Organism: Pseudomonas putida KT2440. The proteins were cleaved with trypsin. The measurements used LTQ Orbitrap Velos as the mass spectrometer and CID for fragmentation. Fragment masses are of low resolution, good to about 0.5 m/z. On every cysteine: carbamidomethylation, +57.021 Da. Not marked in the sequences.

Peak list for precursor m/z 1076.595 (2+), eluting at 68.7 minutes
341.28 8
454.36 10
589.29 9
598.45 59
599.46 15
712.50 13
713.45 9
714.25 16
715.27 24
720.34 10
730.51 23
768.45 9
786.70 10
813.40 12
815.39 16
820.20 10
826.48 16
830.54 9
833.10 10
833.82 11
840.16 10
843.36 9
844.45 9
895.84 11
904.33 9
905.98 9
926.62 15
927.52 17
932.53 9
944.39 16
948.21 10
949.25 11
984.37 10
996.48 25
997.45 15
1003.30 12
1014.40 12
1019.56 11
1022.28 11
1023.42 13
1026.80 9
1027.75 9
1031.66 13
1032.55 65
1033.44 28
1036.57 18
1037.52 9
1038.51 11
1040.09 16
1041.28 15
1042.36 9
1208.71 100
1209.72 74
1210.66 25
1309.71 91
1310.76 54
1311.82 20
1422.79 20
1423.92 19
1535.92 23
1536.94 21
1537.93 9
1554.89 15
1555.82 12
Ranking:
1) LPDQYLITPDGLEVPQLLK (prob. 99%)
Mods: none
Calculated mass: 2151.1827 Da
Intensity explained: 57%
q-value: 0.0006
Organism: Pseudomonas putida
Order not fixed by the main ion series: L1-Q4, P9-D10, G11-V14, P15-K19
Peaks accounted for: {"454.36": "b4", "589.29": "a5", "598.45": "y5", "599.46": "y5 13C", "730.51": "b6", "768.45": "y14++", "815.39": "a7", "826.48": "y7 or b7-NH3", "843.36": "b7", "926.62": "b8-H2O", "927.52": "b8-NH3", "944.39": "b8", "996.48": "y9", "997.45": "y9 13C", "1023.42": "b9-H2O", "1208.71": "y11", "1209.72": "y11 13C", "1309.71": "y12", "1310.76": "y12 13C", "1422.79": "y13", "1423.92": "y13 13C", "1535.92": "y14", "1536.94": "y14 13C", "1554.89": "b14", "1555.82": "b14 13C"}